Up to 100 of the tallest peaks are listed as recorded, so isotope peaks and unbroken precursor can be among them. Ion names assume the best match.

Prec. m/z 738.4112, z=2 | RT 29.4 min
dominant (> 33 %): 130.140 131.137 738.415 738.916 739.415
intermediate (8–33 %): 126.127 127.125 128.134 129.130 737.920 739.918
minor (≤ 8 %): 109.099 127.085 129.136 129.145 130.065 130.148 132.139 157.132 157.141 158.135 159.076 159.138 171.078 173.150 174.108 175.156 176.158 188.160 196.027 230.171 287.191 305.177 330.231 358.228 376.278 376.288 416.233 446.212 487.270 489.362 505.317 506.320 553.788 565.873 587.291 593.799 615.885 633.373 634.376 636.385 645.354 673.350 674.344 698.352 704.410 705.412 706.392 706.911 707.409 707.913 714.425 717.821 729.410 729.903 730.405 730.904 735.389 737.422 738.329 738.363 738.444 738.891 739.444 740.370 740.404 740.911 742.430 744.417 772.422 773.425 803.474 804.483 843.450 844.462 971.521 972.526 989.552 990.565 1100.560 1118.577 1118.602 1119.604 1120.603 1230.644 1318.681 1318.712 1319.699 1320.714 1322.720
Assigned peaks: 376.278 is y1 +K(+229.16) | 505.317 is y2 +E | 633.373 is y3 +Q | 704.410 is y4 +A | 803.474 is y5 +V | 989.552 is y6 +W | 1118.602 is y7 +E | 358.228 is b1 +(+229.16)-Q | 487.270 is b2 +E | 673.350 is b3 +W | 772.422 is b4 +V | 843.450 is b5 +A | 971.521 is b6 +Q | 1100.560 is b7 +E | 330.231 is a1 | 645.354 is a3 | 729.410 is precursor-H2O++ | 729.903 is precursor-NH3++ | 738.415 is precursor++ | 230.171 is cleaved tag | 126.127 is reporter ion | 127.125 is reporter ion | 128.134 is reporter ion | 129.130 is reporter ion | 129.136 is reporter ion | 129.145 is reporter ion | 130.140 is reporter ion | 130.148 is reporter ion | 131.137 is reporter ion | 132.139 is reporter ion isotope | 506.320 is y2 isotope | 634.376 is y3 isotope | 705.412 is y4 isotope | 730.405 is precursor-NH3++ isotope | 738.916 is precursor++ isotope | 739.415 is precursor++ 2nd isotope | 739.918 is precursor++ 3rd isotope | 773.425 is b4 isotope | 804.483 is y5 isotope | 972.526 is b6 isotope
Best hit: (+229.16)-QEWVAQEK(+229.16)
Chance of being right: 0.99
Mods: a TMT 6/10/11-plex tag on the N-terminus and a TMT 6/10/11-plex tag on K8
Formula: C61[13C]8H108N14[15N]2O19
Monoisotopic mass: 1474.8186 Da
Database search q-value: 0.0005
Protein: V-type proton ATPase subunit H (HaLaN_01477, A0A699YIU1)
Residues whose order the peaks leave open: none

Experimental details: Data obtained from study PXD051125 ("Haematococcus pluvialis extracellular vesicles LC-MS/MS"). Experimental condition: organism: Haematococcus pluvialis; material: extracellular vesicles from culture medium; treatment: high light (350 µmol/m2/s) and sodium acetate (45 mM) stress; extract: exosome protein extraction kit, tryptic peptides; method: TMT labelling, HPLC fractionation, LC-MS/MS. The digesting enzyme was trypsin.